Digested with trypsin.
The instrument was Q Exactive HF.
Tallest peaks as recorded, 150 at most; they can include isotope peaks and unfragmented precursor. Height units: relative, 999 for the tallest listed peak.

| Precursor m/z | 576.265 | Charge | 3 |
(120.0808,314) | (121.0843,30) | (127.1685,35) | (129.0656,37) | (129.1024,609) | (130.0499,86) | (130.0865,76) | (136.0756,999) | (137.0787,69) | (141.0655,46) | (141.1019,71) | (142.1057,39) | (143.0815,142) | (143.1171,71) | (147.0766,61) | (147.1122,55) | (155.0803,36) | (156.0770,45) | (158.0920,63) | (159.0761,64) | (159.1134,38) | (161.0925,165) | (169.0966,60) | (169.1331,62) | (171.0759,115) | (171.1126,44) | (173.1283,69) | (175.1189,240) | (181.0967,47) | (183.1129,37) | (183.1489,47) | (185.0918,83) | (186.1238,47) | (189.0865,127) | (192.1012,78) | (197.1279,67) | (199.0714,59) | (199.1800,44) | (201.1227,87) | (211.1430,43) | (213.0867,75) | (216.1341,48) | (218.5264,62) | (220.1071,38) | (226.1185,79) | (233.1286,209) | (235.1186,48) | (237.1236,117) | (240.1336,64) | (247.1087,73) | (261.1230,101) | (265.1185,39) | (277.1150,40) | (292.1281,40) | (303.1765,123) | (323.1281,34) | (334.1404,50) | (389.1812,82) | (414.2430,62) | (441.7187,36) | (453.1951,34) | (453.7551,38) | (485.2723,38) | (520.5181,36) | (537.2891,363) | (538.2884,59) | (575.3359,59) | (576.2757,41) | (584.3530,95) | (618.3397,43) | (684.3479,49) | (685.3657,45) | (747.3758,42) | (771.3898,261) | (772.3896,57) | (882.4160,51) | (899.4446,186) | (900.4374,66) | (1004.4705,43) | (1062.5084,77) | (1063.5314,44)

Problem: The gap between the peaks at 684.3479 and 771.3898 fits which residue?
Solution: For a gap of 87.0419, the match is serine (S), with residue mass 87.0320.

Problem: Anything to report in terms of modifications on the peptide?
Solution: No reportable modification.

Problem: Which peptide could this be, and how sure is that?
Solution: STYTDPYQSFPHGAR
Estimated probability: 0.99

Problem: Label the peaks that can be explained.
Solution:
Imm-F 120.0808
Imm-F 13C 121.0843
int(GA) 129.0656
Imm-Y 136.0756
Imm-Y 13C 137.0787
y1-NH3 158.0920
a2 161.0925
b2-H2O 171.0759
y1 175.1189
int(DP-CO) 185.0918
b2 189.0865
int(DP) 213.0867
int(PY-CO) 233.1286
int(PH) 235.1186
int(TY-CO) 237.1236
int(TY-H2O) 247.1087
int(PY) 261.1230
int(TY) 265.1185
int(YQ) 292.1281
y3 303.1765
b3-H2O 334.1404
int(PYQ) 389.1812
y8-NH3²⁺ 441.7187
b4 453.1951
y5 537.2891
y5 13C 538.2884
y6 684.3479
y7 771.3898
y7 13C 772.3896
y8-NH3 882.4160
y8 899.4446
y9 1062.5084

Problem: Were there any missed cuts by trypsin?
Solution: The peptide contains none.

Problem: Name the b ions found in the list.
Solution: b2 and b4.